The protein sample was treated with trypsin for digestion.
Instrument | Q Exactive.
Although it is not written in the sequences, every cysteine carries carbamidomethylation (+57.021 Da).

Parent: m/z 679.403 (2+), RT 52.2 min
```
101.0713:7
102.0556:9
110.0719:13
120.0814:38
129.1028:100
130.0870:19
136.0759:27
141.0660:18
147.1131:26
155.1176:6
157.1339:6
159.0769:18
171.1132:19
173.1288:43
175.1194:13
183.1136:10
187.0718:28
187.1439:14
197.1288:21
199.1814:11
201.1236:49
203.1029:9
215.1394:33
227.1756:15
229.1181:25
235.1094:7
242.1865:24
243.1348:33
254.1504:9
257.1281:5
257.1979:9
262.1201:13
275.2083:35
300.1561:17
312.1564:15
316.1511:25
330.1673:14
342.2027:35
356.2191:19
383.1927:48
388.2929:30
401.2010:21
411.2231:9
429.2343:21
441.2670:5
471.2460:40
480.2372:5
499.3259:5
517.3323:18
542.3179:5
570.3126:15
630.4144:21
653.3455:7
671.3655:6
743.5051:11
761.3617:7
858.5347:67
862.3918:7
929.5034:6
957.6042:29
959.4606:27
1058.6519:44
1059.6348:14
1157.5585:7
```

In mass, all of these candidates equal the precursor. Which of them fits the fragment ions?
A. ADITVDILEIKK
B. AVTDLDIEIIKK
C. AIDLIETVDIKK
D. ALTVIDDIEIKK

A
b and y ions matched in the spectrum: 12 for A, 7 for B, 5 for C and 5 for D.

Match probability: 0.99
Interpreted peaks: 147.1131 is y(1), 275.2083 is y(2), 388.2929 is y(3), 517.3323 is y(4), 630.4144 is y(5), 743.5051 is y(6), 858.5347 is y(7), 957.6042 is y(8), 1058.6519 is y(9), 187.0718 is b(2), 300.1561 is b(3), 401.2010 is b(4), 129.1028 is y(1)-H2O, 130.0870 is y(1)-NH3, 257.1979 is y(2)-H2O, 499.3259 is y(4)-H2O, 383.1927 is b(4)-H2O, 159.0769 is a(2), 312.1564 is DIT-H2O internal, 316.1511 is TVD internal, 330.1673 is DIT internal, 342.2027 is DIL internal, 356.2191 is ILE internal, 429.2343 is DITV internal, 471.2460 is DILE internal, 102.0556 is imm(E)